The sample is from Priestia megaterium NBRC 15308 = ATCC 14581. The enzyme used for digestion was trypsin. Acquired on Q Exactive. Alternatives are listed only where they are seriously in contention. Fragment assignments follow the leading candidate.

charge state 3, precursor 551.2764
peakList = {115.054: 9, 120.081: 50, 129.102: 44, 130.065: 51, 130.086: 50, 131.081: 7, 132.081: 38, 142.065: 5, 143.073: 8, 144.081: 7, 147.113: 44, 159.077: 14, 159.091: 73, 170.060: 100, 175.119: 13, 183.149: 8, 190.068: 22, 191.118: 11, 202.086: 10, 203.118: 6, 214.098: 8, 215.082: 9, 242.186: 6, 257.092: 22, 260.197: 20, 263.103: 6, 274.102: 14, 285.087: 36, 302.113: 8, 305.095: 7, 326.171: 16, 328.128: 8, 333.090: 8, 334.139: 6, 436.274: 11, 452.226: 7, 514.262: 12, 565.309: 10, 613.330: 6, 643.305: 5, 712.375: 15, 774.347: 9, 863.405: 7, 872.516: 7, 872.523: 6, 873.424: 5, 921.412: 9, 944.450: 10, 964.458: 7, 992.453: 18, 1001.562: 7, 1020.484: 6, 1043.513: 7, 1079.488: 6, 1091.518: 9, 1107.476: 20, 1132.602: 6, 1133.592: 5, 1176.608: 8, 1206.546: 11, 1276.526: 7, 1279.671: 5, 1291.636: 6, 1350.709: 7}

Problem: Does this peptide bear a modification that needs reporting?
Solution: Negative.

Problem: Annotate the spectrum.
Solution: 147.113 [y(1)]; 260.197 [y(2)]; 872.523 [y(7)]; 1001.562 [y(8)]; 1132.602 [y(9)]; 1279.671 [y(10)]; 1350.709 [y(11)]; 302.113 [b(2)]; 129.102 [y(1)-H2O]; 130.086 [y(1)-NH3]; 242.186 [y(2)-H2O]; 1276.526 [b(10)-NH3]; 334.139 [int(DAF)]; 514.262 [int(ELRD)]; 120.081 [Imm-F]; 159.091 [Imm-W]

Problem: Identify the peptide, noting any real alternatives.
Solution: WDAFMELRDEVLK (almost certain)
Another precursor seems to contribute: SADLPIDVQFINYR, charge 3, m/z 550.95; its peaks: 159.077 [b(2)]; 175.119 [y(1)]; 274.102 [b(3)]; 452.226 [y(3)]; 565.309 [y(4)]; 712.375 [y(5)]